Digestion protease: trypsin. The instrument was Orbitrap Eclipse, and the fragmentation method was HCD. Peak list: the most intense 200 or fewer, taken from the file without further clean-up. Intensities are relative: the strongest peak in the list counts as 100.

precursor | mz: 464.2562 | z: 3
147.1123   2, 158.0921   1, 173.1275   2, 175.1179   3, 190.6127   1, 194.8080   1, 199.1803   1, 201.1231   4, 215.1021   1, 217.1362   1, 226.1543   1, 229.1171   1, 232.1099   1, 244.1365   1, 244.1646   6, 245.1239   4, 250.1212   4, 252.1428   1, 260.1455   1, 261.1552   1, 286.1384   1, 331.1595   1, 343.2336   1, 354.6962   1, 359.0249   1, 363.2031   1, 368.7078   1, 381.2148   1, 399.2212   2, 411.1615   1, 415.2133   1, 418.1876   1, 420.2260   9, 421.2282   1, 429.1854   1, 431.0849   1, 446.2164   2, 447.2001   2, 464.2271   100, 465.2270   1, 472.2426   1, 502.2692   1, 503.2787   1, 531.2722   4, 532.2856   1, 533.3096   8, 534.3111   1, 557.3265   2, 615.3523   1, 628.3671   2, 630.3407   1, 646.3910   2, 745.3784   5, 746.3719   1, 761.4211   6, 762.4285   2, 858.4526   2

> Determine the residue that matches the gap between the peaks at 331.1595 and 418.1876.
The gap equals 87.0281 and corresponds to serine (S), which has a residue mass of 87.0320.

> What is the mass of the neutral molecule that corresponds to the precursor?
1389.747 Da, from (m/z − 1.00728) × 3.

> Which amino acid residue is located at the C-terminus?
Lysine, written K.

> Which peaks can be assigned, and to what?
{"147.1123": "y(1)", "173.1275": "internal SL-CO", "201.1231": "internal SL", "215.1021": "internal VD", "229.1171": "internal DI", "232.1099": "y(2)-H2O", "250.1212": "y(2)", "331.1595": "b(3)", "363.2031": "y(3)", "381.2148": "y(7)^2", "399.2212": "internal DIIG", "418.1876": "b(4)", "420.2260": "y(4)", "421.2282": "y(4) isotope", "503.2787": "a(5)", "531.2722": "b(5)", "533.3096": "y(5)", "534.3111": "y(5) isotope", "630.3407": "b(6)", "646.3910": "y(6)", "745.3784": "b(7)", "761.4211": "y(7)", "762.4285": "y(7) isotope", "858.4526": "b(8)"}

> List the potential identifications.
SKDSLVDIIGICK (confidence 99%)